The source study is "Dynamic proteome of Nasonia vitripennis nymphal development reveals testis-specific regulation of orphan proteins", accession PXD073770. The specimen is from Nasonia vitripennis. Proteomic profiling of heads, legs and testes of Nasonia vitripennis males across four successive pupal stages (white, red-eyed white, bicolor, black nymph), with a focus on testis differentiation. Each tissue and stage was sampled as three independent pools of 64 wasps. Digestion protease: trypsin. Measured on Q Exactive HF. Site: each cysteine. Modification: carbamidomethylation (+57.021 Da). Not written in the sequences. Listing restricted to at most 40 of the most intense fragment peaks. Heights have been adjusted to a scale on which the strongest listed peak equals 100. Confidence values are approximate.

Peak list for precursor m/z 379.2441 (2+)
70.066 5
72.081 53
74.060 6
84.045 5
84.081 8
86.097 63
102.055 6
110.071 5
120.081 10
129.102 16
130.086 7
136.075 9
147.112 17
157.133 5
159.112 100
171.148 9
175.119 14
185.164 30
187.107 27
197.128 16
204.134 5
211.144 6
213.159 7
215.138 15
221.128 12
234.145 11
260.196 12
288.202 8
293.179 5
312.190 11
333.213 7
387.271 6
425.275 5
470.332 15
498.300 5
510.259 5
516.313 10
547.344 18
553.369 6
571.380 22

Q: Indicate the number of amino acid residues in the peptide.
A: It has 7 residues.

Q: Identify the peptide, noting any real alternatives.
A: SVTPLLK
Probability: 0.98
Next best: -

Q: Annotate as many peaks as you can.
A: a2 159.11, immonium L/I 86.10, immonium V 72.08, b2 187.11, y5 571.38, y1 147.11, y1-H2O 129.10, y4 470.33, y2 260.20, int. TPL 312.19, immonium K-NH3 84.08, y1-NH3 130.09, int. PL 211.14, y5-H2O 553.37, immonium T 74.06, int. TPLL 425.28, immonium P 70.07

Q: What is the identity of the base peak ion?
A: m/z 159.112 is due to a2, that is, the first 2 residues (SV), charge 1+, minus CO.

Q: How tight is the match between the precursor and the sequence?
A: -1.2 ppm, based on a calculated m/z of 379.2445.